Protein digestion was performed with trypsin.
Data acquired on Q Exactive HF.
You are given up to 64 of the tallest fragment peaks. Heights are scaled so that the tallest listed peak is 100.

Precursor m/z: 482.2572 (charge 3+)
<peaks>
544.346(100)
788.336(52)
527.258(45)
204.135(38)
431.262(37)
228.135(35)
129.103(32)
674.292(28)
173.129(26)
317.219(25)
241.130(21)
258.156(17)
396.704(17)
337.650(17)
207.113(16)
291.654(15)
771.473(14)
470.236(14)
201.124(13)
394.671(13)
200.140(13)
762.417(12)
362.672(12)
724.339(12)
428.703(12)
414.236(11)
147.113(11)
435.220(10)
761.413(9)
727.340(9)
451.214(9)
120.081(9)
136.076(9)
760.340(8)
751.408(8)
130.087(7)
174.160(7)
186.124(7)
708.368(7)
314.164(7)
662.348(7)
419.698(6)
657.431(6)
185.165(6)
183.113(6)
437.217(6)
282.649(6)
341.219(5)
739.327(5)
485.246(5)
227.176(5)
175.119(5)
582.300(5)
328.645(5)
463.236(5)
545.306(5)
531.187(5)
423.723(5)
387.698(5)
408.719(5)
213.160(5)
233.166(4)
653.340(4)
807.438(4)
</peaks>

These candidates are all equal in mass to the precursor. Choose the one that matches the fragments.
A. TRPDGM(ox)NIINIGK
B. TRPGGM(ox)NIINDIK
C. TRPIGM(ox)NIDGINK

A fits best.

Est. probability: 99%
Ion assignments: 129.103 [y(1)-18], 130.087 [y(1)-17], 147.113 [y(1)], 186.124 [y(2)-18], 200.140 [NI-28 internal], 204.135 [y(2)], 227.176 [II internal], 228.135 [NI internal], 241.130 [b(2)-17], 258.156 [b(2)], 317.219 [y(3)], 328.645 [b(6)-18^2], 337.650 [b(6)^2], 341.219 [NII internal], 394.671 [b(7)^2], 414.236 [y(4)-17], 431.262 [y(4)], 451.214 [b(8)^2], 470.236 [b(4)], 527.258 [b(5)], 531.187 [PDGM(ox)N internal], 544.346 [y(5)], 657.431 [y(6)], 674.292 [b(6)], 724.339 [b(7)-64], 760.340 [a(7)], 771.473 [y(7)], 788.336 [b(7)]